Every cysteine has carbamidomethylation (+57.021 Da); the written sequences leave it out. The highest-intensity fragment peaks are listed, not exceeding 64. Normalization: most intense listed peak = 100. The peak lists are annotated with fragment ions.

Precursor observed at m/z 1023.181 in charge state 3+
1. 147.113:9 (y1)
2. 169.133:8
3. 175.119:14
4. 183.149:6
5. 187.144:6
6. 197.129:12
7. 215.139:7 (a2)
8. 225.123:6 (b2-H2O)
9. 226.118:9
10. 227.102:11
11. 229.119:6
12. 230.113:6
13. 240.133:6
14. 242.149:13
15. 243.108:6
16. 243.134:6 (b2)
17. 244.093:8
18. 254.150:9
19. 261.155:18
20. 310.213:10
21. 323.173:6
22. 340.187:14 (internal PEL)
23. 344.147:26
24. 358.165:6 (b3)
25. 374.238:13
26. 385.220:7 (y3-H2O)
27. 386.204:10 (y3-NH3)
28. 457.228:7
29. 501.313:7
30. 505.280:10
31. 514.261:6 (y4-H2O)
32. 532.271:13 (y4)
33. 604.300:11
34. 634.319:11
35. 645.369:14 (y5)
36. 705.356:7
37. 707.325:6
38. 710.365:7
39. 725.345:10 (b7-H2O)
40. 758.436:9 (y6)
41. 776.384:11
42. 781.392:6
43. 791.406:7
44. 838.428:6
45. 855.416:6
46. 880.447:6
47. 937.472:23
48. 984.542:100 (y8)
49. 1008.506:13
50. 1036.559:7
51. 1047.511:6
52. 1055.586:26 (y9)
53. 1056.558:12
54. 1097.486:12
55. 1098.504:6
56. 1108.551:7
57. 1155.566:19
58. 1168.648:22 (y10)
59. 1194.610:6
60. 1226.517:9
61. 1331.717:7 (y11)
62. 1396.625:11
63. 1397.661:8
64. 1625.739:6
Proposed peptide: ELDQGSLCTSFVGTLQYLAPELLEQQK, probable, 90%
Modifications: only the fixed ones
Formula: C135H215N33O46S
Matched intensity: 38%
Neutral mass: 3066.521 Da
Residues whose order the peaks leave open: E1-L2, Q4-Q16, P20-E21, E24-Q26

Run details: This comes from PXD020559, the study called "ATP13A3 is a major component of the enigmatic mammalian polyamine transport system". The sample material stems from Cricetulus griseus. The study asks why mutant Chinese hamster ovary cells (CHO-MG) take up less polyamine and resist the polyamine synthesis inhibitor MGBG. Label-free membrane proteomics compared four biological replicates each of wild-type CHO and CHO-MG cells, alongside genome sequencing and knockdown or complementation of ATP13A3. The sample: strain: CHO cells; material: cells; extract: membrane fraction. Digestion was done with trypsin. The spectra were recorded on Q Exactive HF. Note that fragments of known charge are reported as if singly charged.